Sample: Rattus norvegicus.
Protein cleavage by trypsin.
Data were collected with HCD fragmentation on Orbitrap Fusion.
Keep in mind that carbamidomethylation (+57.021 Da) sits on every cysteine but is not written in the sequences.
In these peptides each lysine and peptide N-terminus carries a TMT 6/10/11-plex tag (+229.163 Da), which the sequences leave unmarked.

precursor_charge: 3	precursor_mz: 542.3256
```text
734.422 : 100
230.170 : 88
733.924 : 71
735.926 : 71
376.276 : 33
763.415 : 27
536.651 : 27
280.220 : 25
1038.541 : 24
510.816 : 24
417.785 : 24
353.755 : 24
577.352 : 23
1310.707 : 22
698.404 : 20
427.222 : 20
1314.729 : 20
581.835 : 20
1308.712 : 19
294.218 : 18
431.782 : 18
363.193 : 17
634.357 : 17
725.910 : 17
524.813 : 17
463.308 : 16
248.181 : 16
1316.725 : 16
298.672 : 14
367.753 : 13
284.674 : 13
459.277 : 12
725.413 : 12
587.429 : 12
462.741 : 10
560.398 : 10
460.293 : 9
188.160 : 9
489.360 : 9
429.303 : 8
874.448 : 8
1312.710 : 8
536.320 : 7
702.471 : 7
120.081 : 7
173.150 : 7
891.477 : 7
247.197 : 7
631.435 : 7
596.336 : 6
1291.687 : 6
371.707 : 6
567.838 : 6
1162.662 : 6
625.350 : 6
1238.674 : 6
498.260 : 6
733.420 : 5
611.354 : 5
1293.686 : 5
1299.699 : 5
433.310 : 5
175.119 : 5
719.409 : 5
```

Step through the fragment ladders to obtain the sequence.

A neutral mass of 1623.955 Da follows from the precursor at m/z 542.3256 with charge 3+.

For the y series, read from the C-terminus and start from water plus a proton (19.018):
y1 376.276: +357.258 = K(+229.16)
y2 463.308: +87.032 = S
y3 577.352: +114.044 = N
y? 763.415: +186.063 = a gap that could be W, or A + D, or E + G
y? 891.477: +128.062 = Q
y? 1038.541: +147.064 = F
From the last y ion to the whole peptide (MH+): 586.42 = K(+229.16) with the terminal +229.16

b series (read from the N-terminus; start 1.007, a proton):
b1 587.429: +586.422 = K(+229.16) with the terminal +229.16
b? 1162.662: +575.233 = residues left unassigned
Taking water and the last b ion from MH+ leaves 444.29 = a gap that could be K(+229.16) + S

These steps get as far as KFQ[gap 186.063]NSK, leaving the gaps open.

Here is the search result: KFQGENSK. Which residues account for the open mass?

GE weighs 186.064, for the gap of 186.063.
Peptide mass: 1623.955 Da (calculated).

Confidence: firm, 99%
Matched peaks:
  120.08 immonium F
  230.17 cleaved tag
  294.22 b1²⁺
  367.75 b2²⁺
  376.28 y1
  431.78 b3²⁺
  460.29 b4²⁺
  463.31 y2
  524.81 b5²⁺
  536.32 prec-H2O³⁺
  536.65 prec-NH3³⁺
  577.35 y3
  581.84 b6²⁺
  587.43 b1
  625.35 b7²⁺
  763.42 y5
  874.45 y6-NH3
  891.48 y6
  1038.54 y7
  1162.66 b6